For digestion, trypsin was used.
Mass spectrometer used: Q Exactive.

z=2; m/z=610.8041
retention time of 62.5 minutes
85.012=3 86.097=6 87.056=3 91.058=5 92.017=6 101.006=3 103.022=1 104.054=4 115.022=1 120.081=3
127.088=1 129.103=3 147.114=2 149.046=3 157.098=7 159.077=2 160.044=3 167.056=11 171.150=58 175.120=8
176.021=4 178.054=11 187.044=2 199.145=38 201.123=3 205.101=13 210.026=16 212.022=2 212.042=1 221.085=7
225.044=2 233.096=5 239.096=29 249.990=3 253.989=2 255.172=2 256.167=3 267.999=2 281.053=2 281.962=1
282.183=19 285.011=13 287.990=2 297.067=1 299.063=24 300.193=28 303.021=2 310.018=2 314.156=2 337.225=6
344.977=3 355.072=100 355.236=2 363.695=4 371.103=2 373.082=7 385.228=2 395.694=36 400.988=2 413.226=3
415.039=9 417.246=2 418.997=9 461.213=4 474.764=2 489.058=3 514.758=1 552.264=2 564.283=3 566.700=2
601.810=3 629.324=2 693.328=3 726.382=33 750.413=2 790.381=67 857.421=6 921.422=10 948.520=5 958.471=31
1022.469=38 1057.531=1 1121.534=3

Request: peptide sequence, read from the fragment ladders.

The neutral mass calculated from the precursor m/z 610.8041 and charge 2+ is 1219.594 Da.

Reading from the C-terminal end, the y series starts at water plus a proton (19.018):
y1 175.120: +156.102 = R
y3 417.246: +242.126 = maybe E + L/I, or K + N; order not shown
y4 564.283: +147.037 = M(+15.99)
y5 693.328: +129.045 = E
y6 790.381: +97.053 = P
y7 921.422: +131.041 = M
y8 1022.469: +101.047 = T
y9 1121.534: +99.065 = V
Remainder from the last y ion to MH+: 99.07 = V

b fragments, read from the N-terminus, starting with one proton (1.007):
b2 199.145: +198.138 = perhaps V + V
b3 300.193: +101.048 = T

Combined: VVTMPEM[Oxidation][242.126]R. These steps give only the mass of each gap.

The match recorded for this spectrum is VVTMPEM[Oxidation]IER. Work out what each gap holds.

Gap 242.126 -> IE (242.127)
Peptide mass: 1219.594 Da (calculated).

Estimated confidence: almost certain, 99%
Peak assignments:
* 86.10 = immonium L/I
* 104.05 = immonium M
* 171.15 = a(2)
* 175.12 = y(1)
* 199.15 = b(2)
* 201.12 = VT internal
* 205.10 = TM-CO internal
* 233.10 = TM internal
* 282.18 = b(3)-H2O
* 300.19 = b(3)
* 363.70 = y(6)-CH4SO++
* 395.69 = y(6)++
* 413.23 = b(4)-H2O
* 417.25 = y(3)
* 461.21 = y(7)++
* 552.26 = y(9)-H2O++
* 564.28 = y(4)
* 629.32 = y(5)-CH4SO
* 693.33 = y(5)
* 726.38 = y(6)-CH4SO
* 790.38 = y(6)
* 857.42 = y(7)-CH4SO
* 921.42 = y(7)
* 958.47 = y(8)-CH4SO
* 1022.47 = y(8)
* 1121.53 = y(9)